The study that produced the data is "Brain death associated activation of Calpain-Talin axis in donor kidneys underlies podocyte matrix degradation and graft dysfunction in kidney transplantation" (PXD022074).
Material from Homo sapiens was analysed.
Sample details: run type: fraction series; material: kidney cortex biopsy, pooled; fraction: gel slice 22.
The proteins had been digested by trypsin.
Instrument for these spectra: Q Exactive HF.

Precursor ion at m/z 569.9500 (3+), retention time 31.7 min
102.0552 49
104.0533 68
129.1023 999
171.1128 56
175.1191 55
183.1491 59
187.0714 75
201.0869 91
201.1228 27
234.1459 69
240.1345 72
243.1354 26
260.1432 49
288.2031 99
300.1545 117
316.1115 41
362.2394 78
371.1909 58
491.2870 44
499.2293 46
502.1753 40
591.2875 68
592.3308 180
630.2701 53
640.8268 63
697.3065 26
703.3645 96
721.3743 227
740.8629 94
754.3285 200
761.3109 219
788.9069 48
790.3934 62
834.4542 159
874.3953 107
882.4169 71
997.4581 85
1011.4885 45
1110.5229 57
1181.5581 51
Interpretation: MKGEAEDILETEKSK (probable)
Molecular formula: C71H122N18O28S; Calculated mass: 1706.8397 Da; Precursor error: -6.7 ppm; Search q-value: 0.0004; Protein match: Plasminogen receptor (KT) (PLGRKT, Q9HBL7); Position in protein: 106-120; Species: Homo sapiens; Observed mass: 1706.828 Da; Stretches of unproven order: G3-D7, S14-K15
Fragment matches:
234.1459 y2
362.2394 y3
491.2870 y4
592.3308 y5
721.3743 y6
834.4542 y7
788.9069 y14^2
260.1432 b2
761.3109 b7
874.3953 b8
129.1023 y1-H2O
703.3645 y6-H2O
499.2293 b5-H2O
316.1115 int(AED)
102.0552 immonium E
104.0533 immonium M